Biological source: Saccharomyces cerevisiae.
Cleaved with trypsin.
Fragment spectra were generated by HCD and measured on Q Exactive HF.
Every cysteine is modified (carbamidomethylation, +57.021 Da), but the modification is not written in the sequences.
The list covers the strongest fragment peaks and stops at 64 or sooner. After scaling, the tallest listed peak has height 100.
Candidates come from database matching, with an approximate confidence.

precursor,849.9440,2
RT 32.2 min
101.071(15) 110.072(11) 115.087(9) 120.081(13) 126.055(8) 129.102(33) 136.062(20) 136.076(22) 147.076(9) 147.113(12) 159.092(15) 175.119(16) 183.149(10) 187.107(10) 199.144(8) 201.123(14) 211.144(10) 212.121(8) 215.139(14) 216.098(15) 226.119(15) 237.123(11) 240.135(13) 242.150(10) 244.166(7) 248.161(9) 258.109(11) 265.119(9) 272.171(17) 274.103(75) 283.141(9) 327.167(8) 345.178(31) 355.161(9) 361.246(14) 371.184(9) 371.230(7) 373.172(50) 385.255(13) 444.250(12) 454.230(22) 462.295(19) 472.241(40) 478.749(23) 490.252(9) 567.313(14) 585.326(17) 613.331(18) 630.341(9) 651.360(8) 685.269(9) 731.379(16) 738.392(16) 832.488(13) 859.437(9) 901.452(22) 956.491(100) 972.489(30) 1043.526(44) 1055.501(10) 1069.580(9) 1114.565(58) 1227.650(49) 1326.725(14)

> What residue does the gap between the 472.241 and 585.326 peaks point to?
Delta = 113.085; match: leucine or isoleucine (L/I) (residue mass 113.084).

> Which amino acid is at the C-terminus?
R = arginine.

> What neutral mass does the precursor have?
1697.873 Da, which is the difference m/z − 1.00728 multiplied by 2.

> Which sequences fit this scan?
  TGDVVLAAAYSHELPR | confident

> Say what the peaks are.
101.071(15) [n/a] 110.072(11) [Imm-H] 115.087(9) [n/a] 120.081(13) [n/a] 126.055(8) [n/a] 129.102(33) [n/a] 136.062(20) [n/a] 136.076(22) [Imm-Y] 147.076(9) [n/a] 147.113(12) [n/a] 159.092(15) [n/a] 175.119(16) [y1+] 183.149(10) [int. LP-CO] 187.107(10) [n/a] 199.144(8) [int. VV] 201.123(14) [n/a] 211.144(10) [int. LP] 212.121(8) [n/a] 215.139(14) [n/a] 216.098(15) [n/a] 226.119(15) [n/a] 237.123(11) [n/a] 240.135(13) [n/a] 242.150(10) [n/a] 244.166(7) [n/a] 248.161(9) [n/a] 258.109(11) [n/a] 265.119(9) [n/a] 272.171(17) [y2+] 274.103(75) [b3+] 283.141(9) [n/a] 327.167(8) [n/a] 345.178(31) [a4+] 355.161(9) [b4-H2O+] 361.246(14) [n/a] 371.184(9) [n/a] 371.230(7) [n/a] 373.172(50) [b4+] 385.255(13) [y3+] 444.250(12) [n/a] 454.230(22) [b5-H2O+] 462.295(19) [n/a] 472.241(40) [b5+] 478.749(23) [n/a] 490.252(9) [n/a] 567.313(14) [b6-H2O+] 585.326(17) [b6+] 613.331(18) [n/a] 630.341(9) [n/a] 651.360(8) [y5+] 685.269(9) [n/a] 731.379(16) [n/a] 738.392(16) [y6+] 832.488(13) [n/a] 859.437(9) [n/a] 901.452(22) [y7+] 956.491(100) [n/a] 972.489(30) [y8+] 1043.526(44) [y9+] 1055.501(10) [n/a] 1069.580(9) [n/a] 1114.565(58) [y10+] 1227.650(49) [y11+] 1326.725(14) [y12+]

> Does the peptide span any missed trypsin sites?
Missed cleavages: none.

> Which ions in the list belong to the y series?
y1, y2, y3, y5, y6, y7, y8, y9, y10, y11 and y12.